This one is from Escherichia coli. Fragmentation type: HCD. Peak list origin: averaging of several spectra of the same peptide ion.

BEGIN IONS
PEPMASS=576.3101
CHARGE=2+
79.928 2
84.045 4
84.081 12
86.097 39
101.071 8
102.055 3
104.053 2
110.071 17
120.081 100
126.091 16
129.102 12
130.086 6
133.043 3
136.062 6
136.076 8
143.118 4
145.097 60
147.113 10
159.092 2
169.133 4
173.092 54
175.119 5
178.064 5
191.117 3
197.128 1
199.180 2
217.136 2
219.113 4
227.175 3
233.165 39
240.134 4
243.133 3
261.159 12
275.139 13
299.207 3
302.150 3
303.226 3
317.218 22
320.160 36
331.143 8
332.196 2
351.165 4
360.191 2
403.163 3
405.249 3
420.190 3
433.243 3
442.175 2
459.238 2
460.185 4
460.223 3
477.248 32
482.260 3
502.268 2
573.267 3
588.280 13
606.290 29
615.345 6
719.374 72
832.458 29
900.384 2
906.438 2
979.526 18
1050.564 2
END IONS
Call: TAFILEC[+57.0215]K[+42.0106]K
ID confidence: secure
Theoretical neutral mass: 1150.6056 Da; Matched intensity: 87%; Source protein: Tryptophan biosynthesis protein TrpCF (trpC, P00909)
Ions assigned:
imm. E-H2O: 84.045
imm. K-NH3: 84.081
imm. L/I: 86.097
imm. E: 102.055
imm. F: 120.081
imm. K(ac)-NH3: 126.091
y1-H2O: 129.102
y1-NH3: 130.086
imm. C(cam): 133.043
imm. K(ac): 143.118
a2: 145.097
y1: 147.113
b2: 173.092
internal-AF-CO: 191.117
internal-IL-CO: 199.180
internal-AF: 219.113
internal-IL: 227.175
internal-FI-CO: 233.165
internal-LE: 243.133
internal-FI: 261.159
y2-H2O: 299.207
b3-H2O: 302.150
y2: 317.218
b3: 320.160
internal-C[+57.0215]K[+42.0106]: 331.143
internal-AFI: 332.196
y5²⁺: 360.191
internal-LEC[+57.0215]: 403.163
a4: 405.249
b4: 433.243
internal-EC[+57.0215]K[+42.0106]-H2O: 442.175
y3-H2O: 459.238
internal-EC[+57.0215]K[+42.0106]: 460.185
y3-NH3: 460.223
y3: 477.248
internal-LEC[+57.0215]K[+42.0106]: 573.267
y4-H2O: 588.280
y4: 606.290
y5: 719.374
y6: 832.458
y7: 979.526
y8: 1050.564